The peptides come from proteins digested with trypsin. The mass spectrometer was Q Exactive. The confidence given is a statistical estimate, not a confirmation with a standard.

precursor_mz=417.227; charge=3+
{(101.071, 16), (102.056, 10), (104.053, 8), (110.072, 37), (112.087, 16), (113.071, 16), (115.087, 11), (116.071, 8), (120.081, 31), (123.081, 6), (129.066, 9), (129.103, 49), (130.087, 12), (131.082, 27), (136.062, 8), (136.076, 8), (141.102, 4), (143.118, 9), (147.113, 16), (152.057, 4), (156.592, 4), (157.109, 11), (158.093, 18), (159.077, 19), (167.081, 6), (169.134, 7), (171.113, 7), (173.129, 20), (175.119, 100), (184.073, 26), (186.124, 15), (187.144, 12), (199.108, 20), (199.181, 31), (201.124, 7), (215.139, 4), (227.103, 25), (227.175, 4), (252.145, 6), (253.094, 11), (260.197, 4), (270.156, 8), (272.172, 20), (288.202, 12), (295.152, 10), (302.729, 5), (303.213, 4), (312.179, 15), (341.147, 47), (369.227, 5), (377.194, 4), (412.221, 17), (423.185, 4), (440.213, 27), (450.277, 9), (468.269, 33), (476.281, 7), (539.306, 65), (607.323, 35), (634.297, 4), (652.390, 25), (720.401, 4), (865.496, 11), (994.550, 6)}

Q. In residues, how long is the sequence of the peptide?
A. It contains 12 residues.

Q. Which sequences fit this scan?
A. {"ASPENVIAGVHR": "very strong"}

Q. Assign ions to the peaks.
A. [(175.119, "y1"), (539.306, "y5"), (341.147, "int PEN"), (110.072, "H immonium"), (468.269, "y4"), (440.213, "int PENV"), (131.082, "a2"), (652.390, "y6"), (159.077, "b2"), (158.093, "y1-NH3"), (112.087, "R-NH3 immonium"), (312.179, "y2"), (157.109, "y1-H2O"), (865.496, "y8"), (295.152, "y2-NH3"), (102.056, "E immonium"), (270.156, "y5^2+"), (994.550, "y9"), (156.592, "y2^2+")]

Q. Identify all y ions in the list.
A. y1, y2, y4, y5, y6, y8 and y9.

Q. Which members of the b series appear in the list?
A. b2.